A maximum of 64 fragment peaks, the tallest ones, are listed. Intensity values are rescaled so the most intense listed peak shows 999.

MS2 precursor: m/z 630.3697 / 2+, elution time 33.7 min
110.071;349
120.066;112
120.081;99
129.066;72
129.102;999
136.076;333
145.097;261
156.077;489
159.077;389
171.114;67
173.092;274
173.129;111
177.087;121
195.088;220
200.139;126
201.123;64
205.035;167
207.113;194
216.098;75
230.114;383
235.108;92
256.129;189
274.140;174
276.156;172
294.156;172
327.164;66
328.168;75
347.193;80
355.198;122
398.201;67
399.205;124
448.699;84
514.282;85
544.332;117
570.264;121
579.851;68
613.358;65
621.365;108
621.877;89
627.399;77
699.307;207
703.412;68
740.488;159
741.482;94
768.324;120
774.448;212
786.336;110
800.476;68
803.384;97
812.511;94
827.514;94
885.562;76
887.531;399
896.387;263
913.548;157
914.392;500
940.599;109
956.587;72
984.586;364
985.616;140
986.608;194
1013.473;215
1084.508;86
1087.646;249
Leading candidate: TATVLARSIAKE
Match confidence: high
Lower-ranked matches: none found
Precursor error: +0.3 ppm; Share of listed intensity explained: 29%; Backbone bonds with an ion: 8 of 11; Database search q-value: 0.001; Organism: Homo sapiens; Residues whose order the peaks leave open: R7-I9, K11-E12
Assigned peaks:
110.071;349 = ?
120.066;112 = ?
120.081;99 = ?
129.066;72 = ?
129.102;999 = ?
136.076;333 = ?
145.097;261 = a2
156.077;489 = ?
159.077;389 = ?
171.114;67 = ?
173.092;274 = b2
173.129;111 = ?
177.087;121 = ?
195.088;220 = ?
200.139;126 = ?
201.123;64 = ?
205.035;167 = ?
207.113;194 = ?
216.098;75 = ?
230.114;383 = ?
235.108;92 = ?
256.129;189 = b3-H2O
274.140;174 = b3
276.156;172 = y2
294.156;172 = ?
327.164;66 = ?
328.168;75 = ?
347.193;80 = y3
355.198;122 = b4-H2O
398.201;67 = ?
399.205;124 = ?
448.699;84 = ?
514.282;85 = ?
544.332;117 = y10++
570.264;121 = ?
579.851;68 = y11++
613.358;65 = ?
621.365;108 = parent-H2O++
621.877;89 = ?
627.399;77 = ?
699.307;207 = ?
703.412;68 = y6
740.488;159 = ?
741.482;94 = ?
768.324;120 = ?
774.448;212 = y7
786.336;110 = ?
800.476;68 = ?
803.384;97 = ?
812.511;94 = ?
827.514;94 = ?
885.562;76 = ?
887.531;399 = y8
896.387;263 = ?
913.548;157 = b9
914.392;500 = ?
940.599;109 = ?
956.587;72 = a10
984.586;364 = b10
985.616;140 = ?
986.608;194 = y9
1013.473;215 = ?
1084.508;86 = ?
1087.646;249 = y10

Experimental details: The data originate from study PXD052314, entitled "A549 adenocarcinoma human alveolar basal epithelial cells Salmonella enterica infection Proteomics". Organisms in this study: Escherichia coli and Homo sapiens. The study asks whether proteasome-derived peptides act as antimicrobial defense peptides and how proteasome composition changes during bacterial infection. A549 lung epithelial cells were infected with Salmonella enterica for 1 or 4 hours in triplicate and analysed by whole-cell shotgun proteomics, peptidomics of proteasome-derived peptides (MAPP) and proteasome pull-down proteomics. Experimental condition: strain: A549; material: cells. The peptides were analyzed without enzymatic digestion. Which instrument and fragmentation? Orbitrap Exploris 480 and HCD.